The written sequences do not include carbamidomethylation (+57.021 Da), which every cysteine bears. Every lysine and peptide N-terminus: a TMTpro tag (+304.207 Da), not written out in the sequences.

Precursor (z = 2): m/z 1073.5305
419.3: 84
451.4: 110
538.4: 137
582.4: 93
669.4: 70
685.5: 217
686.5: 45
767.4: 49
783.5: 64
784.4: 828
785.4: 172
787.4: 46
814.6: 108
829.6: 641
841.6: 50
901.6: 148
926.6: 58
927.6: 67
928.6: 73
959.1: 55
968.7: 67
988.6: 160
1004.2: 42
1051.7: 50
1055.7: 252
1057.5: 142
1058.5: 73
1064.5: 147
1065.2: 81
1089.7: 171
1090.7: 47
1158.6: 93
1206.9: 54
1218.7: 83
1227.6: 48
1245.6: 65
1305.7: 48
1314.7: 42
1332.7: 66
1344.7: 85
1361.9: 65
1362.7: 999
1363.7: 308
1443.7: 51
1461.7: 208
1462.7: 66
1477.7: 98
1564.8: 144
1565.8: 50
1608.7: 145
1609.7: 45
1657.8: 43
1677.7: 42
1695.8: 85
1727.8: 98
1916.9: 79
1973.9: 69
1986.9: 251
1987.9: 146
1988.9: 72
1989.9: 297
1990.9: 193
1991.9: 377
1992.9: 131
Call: NYSDGSETSSEFSK 0.99
PTMs: only the fixed ones
Elemental formula: C79[13C]14H142N18[15N]4O35
Calculated mass: 2145.0359 Da
Explained intensity: 64%
Cleavages seen: 13 of 13
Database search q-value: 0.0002
Source protein: Oxysterol-binding protein-related protein 3 (OSBPL3, Q9H4L5)
Species: Homo sapiens
Order not fixed by the main ion series: none
Assignments:
451.4 y1
538.4 y2
685.5 y3
814.6 y4
901.6 y5
988.6 y6
1089.7 y7
1218.7 y8
1305.7 y9
1362.7 y10
1477.7 y11
1564.8 y12
1727.8 y13
419.3 b1
582.4 b2
669.4 b3
784.4 b4
841.6 b5
928.6 b6
1057.5 b7
1158.6 b8
1245.6 b9
1332.7 b10
1461.7 b11
1608.7 b12
1695.8 b13
1344.7 y10-H2O
767.4 b4-NH3
1227.6 b9-H2O
1314.7 b10-H2O
1443.7 b11-H2O
1677.7 b13-H2O
1064.5 precursor-H2O++
686.5 y3 13C
785.4 b4 13C
1058.5 b7 13C
1090.7 y7 13C
1363.7 y10 13C
1462.7 b11 13C
1565.8 y12 13C
1609.7 b12 13C

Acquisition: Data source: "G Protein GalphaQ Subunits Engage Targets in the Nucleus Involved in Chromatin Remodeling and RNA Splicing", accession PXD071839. Sample from Homo sapiens. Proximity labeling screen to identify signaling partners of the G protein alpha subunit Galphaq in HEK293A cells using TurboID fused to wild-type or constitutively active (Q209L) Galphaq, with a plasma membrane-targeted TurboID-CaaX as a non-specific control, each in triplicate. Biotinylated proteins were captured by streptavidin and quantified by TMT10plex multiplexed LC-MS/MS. The proteins underwent trypsin digestion. Fragmentation: CID; instrument: Orbitrap Fusion. Low-resolution MS/MS; allow 0.5 m/z on fragment masses.